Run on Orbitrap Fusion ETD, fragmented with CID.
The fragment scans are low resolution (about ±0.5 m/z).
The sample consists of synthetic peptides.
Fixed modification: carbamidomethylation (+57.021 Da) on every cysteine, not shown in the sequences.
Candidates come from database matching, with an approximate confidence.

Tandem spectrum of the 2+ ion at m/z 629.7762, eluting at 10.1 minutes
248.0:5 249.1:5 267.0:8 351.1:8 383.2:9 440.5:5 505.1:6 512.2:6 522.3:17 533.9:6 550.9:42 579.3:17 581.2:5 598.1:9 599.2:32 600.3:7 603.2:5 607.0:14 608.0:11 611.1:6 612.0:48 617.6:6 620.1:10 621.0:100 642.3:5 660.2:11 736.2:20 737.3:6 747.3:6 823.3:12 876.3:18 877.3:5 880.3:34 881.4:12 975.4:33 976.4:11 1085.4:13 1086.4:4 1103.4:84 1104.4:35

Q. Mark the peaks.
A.
ion	m/z
precursor-H2O^2	621.0
b11	1103.4
y10^2	550.9
b11+i	1104.4
y8	880.3
b10	975.4
y5	599.2
y6	736.2
b9	876.3
y9^2	522.3
y11^2	579.3
b11-H2O	1085.4
y8+i	881.4
y7	823.3
b7	660.2
b10+i	976.4
y3	383.2
a4	351.1
y2-NH3	267.0
y5+i	600.3
y4	512.2
b8	747.3
y6+i	737.3
b6-H2O	505.1
b7-H2O	642.3
y5-H2O	581.2
b9+i	877.3

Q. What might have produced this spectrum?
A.
1. TGGYGSHSEVQH [0.99]

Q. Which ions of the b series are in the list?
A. b7, b8, b9, b10 and b11.

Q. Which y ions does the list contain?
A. y3, y4, y5, y6, y7, y8, y9, y10 and y11.

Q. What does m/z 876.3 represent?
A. m/z 876.3 is identified as b9, representing the first 9 residues (TGGYGSHSE), charge 1+.

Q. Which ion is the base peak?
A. m/z 621.0 = precursor-H2O^2; the whole peptide after loss of water.